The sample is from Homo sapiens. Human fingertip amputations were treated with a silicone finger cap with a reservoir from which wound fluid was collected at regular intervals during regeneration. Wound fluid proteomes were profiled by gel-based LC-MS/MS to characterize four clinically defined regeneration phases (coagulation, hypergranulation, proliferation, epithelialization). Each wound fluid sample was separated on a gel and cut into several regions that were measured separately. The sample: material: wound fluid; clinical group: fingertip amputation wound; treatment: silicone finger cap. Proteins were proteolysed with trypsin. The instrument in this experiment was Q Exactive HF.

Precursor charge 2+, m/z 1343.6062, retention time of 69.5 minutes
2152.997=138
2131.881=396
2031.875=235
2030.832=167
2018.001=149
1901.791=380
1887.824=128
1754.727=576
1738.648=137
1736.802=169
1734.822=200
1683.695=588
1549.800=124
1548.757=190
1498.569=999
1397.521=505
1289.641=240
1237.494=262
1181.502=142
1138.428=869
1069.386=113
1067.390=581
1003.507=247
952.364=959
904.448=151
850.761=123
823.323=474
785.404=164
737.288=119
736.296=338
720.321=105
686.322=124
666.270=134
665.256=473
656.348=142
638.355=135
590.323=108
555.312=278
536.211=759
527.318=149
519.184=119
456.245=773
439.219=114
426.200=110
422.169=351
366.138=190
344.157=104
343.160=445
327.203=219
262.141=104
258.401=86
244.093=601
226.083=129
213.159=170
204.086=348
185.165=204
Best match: LVNEVTEFAK[Carbamidomethyl]TC[Carbamidomethyl]VADESAENC[Carbamidomethyl]DK, highly likely, 90%
Modified residues: carbamidomethylation on K10, carbamidomethylation on C12 and carbamidomethylation on C21
Calculated mass: 2685.1898 Da
From protein: Albumin (ALB, P02768)
Neutral mass: 2685.198 Da
Residues the ladder does not order: L1-V2, D22-K23
Interpreted peaks: 262.141 y2 +DK; 422.169 y3 +C[Carbamidomethyl]; 536.211 y4 +N; 665.256 y5 +E; 736.296 y6 +A; 823.323 y7 +S; 952.364 y8 +E; 1067.390 y9 +D; 1138.428 y10 +A; 1237.494 y11 +V; 1397.521 y12 +C[Carbamidomethyl]; 1498.569 y13 +T; 1683.695 y14 +K[Carbamidomethyl]; 1754.727 y15 +A; 1901.791 y16 +F; 2030.832 y17 +E; 2131.881 y18 +T; 213.159 b2 +LV; 327.203 b3 +N; 456.245 b4 +E; 555.312 b5 +V; 785.404 b7 +TE; 1003.507 b9 +FA; 1548.757 b13; 1734.822 b15 +AD; 519.184 y4-NH3; 439.219 b4-NH3; 638.355 b6-H2O; 185.165 a2; 527.318 a5; 226.083 int. NE-H2O; 244.093 int. NE; 343.160 int. VNE